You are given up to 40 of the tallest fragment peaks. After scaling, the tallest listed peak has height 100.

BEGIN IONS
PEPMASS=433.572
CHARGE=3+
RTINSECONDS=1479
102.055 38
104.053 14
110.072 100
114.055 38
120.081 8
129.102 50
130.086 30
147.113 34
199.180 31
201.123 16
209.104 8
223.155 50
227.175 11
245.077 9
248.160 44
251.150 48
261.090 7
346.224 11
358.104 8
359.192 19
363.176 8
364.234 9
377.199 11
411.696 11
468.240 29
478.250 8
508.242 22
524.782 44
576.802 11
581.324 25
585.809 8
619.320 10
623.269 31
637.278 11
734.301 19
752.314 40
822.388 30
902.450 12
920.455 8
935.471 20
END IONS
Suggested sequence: HLIIC(cam)TRGSGGK (prob. 90%)
Molecular formula: C54H95N19O16S; Intensity explained: 58%; Cleavages seen: 5 of 11; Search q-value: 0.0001; From protein: Ras-specific guanine nucleotide-releasing factor 1 (RASGRF1, Q13972); Measured neutral mass: 1297.694 Da
Identified fragments:
immonium H: 110.072
y1-H2O: 129.102
a2: 223.155
b2: 251.150
y10^2: 524.782
y1: 147.113
LI-CO internal: 199.180
y1-NH3: 130.086
y8: 822.388
y9^2: 468.240
y11^2: 581.324
y9: 935.471
b3-H2O: 346.224
b11^2: 576.802
LI internal: 227.175
y8^2: 411.696
b3: 364.234

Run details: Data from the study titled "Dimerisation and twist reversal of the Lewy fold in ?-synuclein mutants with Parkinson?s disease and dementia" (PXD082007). The sample was sourced from Homo sapiens. The sample: material: brain; extract: sarkosyl-insoluble fraction; method: label-free LC-MS/MS, Q Exactive Plus. enzyme=trypsin. The technique used to fragment the peptides was HCD.